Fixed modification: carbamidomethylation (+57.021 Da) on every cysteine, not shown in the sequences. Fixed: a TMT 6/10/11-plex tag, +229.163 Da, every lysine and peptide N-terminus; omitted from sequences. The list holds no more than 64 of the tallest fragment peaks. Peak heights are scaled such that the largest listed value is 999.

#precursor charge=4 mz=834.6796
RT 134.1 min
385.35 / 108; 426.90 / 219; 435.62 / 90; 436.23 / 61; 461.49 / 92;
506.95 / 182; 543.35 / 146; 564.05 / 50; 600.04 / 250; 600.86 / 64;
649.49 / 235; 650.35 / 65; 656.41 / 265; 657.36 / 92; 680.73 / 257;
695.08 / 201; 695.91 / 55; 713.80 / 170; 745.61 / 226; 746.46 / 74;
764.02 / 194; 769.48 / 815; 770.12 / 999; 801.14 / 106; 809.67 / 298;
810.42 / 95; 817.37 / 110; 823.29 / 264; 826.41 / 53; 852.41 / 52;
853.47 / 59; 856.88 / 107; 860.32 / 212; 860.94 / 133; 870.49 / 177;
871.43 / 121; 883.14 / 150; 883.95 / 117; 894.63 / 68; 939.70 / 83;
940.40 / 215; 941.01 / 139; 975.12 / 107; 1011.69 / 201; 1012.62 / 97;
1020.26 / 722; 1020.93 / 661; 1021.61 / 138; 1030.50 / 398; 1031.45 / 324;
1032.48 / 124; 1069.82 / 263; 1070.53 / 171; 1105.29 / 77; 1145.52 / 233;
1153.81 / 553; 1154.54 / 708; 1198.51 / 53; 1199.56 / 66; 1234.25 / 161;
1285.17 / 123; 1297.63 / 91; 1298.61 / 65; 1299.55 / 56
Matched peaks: {"b_3": 543.35, "b_4": 656.41, "b_4 M+1": 657.36, "y_10²⁺": 695.08, "y_11²⁺": 745.61, "b_5": 769.48, "y_12²⁺": 809.67, "b_6-H2O": 852.41, "b_6-NH3": 853.47, "b_6": 870.49, "b_6 M+1": 871.43, "y_13²⁺": 883.14, "y_6 or y_14²⁺": 940.40, "y_15²⁺": 1020.26, "y_7-H2O": 1021.61, "b_7": 1030.50, "b_7 M+1": 1031.45, "y_16²⁺": 1069.82, "y_17²⁺": 1105.29, "y_18²⁺": 1153.81, "b_10 or b_21²⁺": 1297.63}
Best hit: QGQIITCPAVCNFQTGEYVVVHDNK, 0.99
Modified residues: only the fixed ones; Chemical formula: C140[13C]8H233N37[15N]2O44S2; Precursor mass error: +1.5 ppm; Source protein: Nucleolar protein 11 (NOL11, Q9H8H0); Position in protein: 61-85; Protein's organism: Homo sapiens

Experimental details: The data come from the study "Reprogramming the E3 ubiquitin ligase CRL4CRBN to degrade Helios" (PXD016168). organism=Homo sapiens. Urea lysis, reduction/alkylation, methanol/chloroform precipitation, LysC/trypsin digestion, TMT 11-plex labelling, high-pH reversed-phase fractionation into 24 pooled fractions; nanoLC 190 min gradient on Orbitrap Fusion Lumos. Recorded for this sample: run type: fraction series; strain: Jurkat; material: cells; health: T-cell acute lymphoblastic leukemia cell line; time: 4 hours; tmt channels: vehicle (DMSO) x3, ALV1 1 µM, ALV2 1 µM; fraction: 1. Enzyme used for proteolysis: trypsin. Fragment spectra were generated by CID and measured on Orbitrap Fusion Lumos. Fragment m/z values are accurate only to about 0.5.